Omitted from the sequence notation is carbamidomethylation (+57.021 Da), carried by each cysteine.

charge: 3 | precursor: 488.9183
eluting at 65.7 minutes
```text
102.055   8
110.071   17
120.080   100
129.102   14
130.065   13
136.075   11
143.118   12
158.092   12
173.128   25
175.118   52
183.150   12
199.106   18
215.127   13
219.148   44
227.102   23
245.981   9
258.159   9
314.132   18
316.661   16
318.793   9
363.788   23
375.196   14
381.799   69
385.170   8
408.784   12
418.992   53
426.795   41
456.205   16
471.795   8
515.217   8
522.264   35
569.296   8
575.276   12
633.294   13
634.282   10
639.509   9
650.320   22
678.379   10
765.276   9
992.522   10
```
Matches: {"FVPESAAIQFAER": "very likely"}
Mods: none
Share of listed intensity explained: 45%
Bonds covered: 5 of 12
Protein's organism: Nitrospira moscoviensis
Stretches of unproven order: F1-E4, S5-I8, A11-E12
Peak labels: [(175.118, "y1"), (375.196, "y3"), (522.264, "y4"), (650.320, "y5"), (992.522, "y9"), (158.092, "y1-NH3"), (633.294, "y5-NH3"), (316.661, "y5-H2O++"), (219.148, "a2"), (314.132, "int. PES"), (385.170, "int. PESA"), (456.205, "int. PESAA"), (102.055, "imm E"), (120.080, "imm F")]

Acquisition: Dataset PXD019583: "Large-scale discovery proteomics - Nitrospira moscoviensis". The sample was taken from Nitrospira moscoviensis. Recorded for this sample: run type: fraction series; strain: M-1; genome: NZ_CP011801.1; material: cells; medium: NOB mineral salts medium with nitrite; setting: membrane bioreactor, steady state; extract: soluble protein fraction, high pH reversed-phase fractionated; fraction: high pH fraction 8. Enzyme used for proteolysis: trypsin. Instrument | Q Exactive.